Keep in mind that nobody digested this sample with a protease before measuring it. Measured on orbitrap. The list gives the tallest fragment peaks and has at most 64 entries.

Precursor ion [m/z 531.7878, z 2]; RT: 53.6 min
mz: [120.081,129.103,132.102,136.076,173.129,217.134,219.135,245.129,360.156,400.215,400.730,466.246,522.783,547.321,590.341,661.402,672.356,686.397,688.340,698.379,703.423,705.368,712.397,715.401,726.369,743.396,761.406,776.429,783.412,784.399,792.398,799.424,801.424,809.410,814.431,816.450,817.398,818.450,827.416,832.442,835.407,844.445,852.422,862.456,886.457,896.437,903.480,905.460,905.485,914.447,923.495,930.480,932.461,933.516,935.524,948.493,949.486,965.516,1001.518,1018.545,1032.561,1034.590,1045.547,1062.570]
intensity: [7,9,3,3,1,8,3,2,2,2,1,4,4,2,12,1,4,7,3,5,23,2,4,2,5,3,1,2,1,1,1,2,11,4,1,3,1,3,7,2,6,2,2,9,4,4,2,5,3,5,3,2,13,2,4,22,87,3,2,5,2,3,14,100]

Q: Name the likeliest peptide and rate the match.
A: PFDRRATSL, very strong, 99%

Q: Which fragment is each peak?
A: 1062.570 [p]; 703.423 [y6]; 948.493 [y8-NH3]; 801.424 [y7-NH3]; 217.134 [a2]; 120.081 [F immonium]; 827.416 [b7-NH3]; 686.397 [y6-NH3]; 726.369 [b6-NH3]; 914.447 [b8-NH3]; 672.356 [b5]; 522.783 [p-H2O^2]; 466.246 [b8^2]; 132.102 [y1]; 219.135 [y2]; 818.450 [y7]; 816.450 [a7]; 965.516 [y8]; 743.396 [b6]; 715.401 [a6]; 844.445 [b7]; 547.321 [y5]; 360.156 [b3]; 245.129 [b2]

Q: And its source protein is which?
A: DNA damage-binding protein 2 (DDB2, Q92466), residues 109 to 117.

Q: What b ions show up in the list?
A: b2, b3, b5, b6, b7 and b8.